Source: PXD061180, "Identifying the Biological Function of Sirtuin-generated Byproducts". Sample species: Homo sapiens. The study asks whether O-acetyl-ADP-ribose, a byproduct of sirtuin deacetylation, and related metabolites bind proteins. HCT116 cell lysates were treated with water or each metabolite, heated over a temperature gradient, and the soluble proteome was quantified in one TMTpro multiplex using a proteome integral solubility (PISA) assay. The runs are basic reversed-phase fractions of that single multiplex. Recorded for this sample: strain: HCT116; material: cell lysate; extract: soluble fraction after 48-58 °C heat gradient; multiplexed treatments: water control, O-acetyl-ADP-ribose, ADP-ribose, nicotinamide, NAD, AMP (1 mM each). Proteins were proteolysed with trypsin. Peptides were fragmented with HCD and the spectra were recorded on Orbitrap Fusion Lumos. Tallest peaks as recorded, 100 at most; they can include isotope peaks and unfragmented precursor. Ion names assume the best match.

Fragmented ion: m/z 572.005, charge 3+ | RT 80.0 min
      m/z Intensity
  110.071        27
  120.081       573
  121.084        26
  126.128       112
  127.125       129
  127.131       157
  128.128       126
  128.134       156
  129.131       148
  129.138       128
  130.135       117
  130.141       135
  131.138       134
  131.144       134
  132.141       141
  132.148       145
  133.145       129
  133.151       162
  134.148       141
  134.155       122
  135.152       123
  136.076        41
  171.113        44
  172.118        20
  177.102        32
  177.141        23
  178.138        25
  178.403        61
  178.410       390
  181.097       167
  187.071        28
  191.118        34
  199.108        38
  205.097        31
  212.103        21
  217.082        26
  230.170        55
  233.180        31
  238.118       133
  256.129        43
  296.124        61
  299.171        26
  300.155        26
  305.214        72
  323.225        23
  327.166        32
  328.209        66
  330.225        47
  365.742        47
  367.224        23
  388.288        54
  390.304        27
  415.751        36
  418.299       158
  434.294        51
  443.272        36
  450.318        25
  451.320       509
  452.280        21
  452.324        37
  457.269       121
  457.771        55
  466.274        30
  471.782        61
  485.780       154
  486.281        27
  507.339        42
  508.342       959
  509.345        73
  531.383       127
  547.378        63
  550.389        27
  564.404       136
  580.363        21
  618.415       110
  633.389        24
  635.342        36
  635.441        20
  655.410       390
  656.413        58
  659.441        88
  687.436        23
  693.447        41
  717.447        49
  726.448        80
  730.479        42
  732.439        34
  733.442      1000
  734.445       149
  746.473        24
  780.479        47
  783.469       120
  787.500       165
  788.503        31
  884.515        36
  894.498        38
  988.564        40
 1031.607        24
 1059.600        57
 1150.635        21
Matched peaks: no ion series assigned
Call: unknown